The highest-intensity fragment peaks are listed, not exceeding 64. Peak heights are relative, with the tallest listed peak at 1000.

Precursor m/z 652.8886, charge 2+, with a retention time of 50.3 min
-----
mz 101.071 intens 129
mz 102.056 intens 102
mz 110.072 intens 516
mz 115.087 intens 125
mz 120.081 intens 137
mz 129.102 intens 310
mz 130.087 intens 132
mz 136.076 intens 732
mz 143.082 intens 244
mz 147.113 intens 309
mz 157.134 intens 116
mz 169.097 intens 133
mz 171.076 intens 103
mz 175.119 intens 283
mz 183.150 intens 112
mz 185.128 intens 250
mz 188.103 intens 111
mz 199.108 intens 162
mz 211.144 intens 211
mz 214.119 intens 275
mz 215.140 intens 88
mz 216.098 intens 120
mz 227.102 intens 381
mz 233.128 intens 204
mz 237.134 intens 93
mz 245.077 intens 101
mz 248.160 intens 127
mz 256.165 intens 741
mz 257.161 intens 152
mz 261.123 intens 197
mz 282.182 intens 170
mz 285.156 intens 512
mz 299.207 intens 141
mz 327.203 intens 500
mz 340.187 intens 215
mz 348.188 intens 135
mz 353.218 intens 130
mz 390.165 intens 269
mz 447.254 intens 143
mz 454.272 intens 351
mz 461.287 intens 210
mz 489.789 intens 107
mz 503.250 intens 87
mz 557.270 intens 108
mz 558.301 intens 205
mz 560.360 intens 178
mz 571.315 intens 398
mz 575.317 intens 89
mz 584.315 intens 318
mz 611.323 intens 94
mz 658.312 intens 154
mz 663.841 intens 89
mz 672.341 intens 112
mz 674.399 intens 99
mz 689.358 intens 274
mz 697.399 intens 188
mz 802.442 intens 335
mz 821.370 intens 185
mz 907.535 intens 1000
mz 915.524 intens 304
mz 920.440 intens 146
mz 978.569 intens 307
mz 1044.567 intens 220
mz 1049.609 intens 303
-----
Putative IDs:
* AAIAAPILHVNSK	99%
Molecular formula: C59H101N17O16 | Error: +1.1 ppm | Source protein: Glutathione hydrolase 5 proenzyme (GGT5, P36269) | Position in protein: 515-527 | Protein's organism: Homo sapiens | Order not shown by the fragments: P6-I7, N11-S12
Assignments: 907.535 [y8] | 256.165 [b3] | 110.072 [imm H] | 327.203 [b4] | 454.272 [y8++] | 584.315 [y5] | 129.102 [y1-H2O] | 147.113 [y1] | 978.569 [y9] | 1049.609 [y10] | 143.082 [b2] | 461.287 [int. PILH] | 697.399 [y6] | 560.360 [int. PILHV] | 282.182 [int. API] | 447.254 [y4] | 299.207 [a4] | 348.188 [y3] | 130.087 [y1-NH3] | 353.218 [int. IAAP] | 115.087 [a2] | 489.789 [y9++] | 674.399 [int. PILHVN]
Probable second peptide in the scan: YPEIINSNQVK/2 at m/z 652.85, with 261.123 [b2] | 390.165 [b3] | 503.250 [b4] | 575.317 [y5] | 689.358 [y6] | 802.442 [y7] | 915.524 [y8] | 1044.567 [y9]

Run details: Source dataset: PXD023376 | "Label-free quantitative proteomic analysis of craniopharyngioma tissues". Organism: Homo sapiens. Frozen tumor tissue digested with trypsin; label-free nanoLC-MS/MS on Ultimate 3000 RSLC with EASY-Spray C18 50 cm column coupled to Q Exactive Plus, data-dependent top-15 HCD acquisition. Experimental condition: material: tumor tissue; clinical group: adamantinomatous craniopharyngioma. Protein cleavage by trypsin. Fragmentation: HCD; instrument: Q Exactive Plus.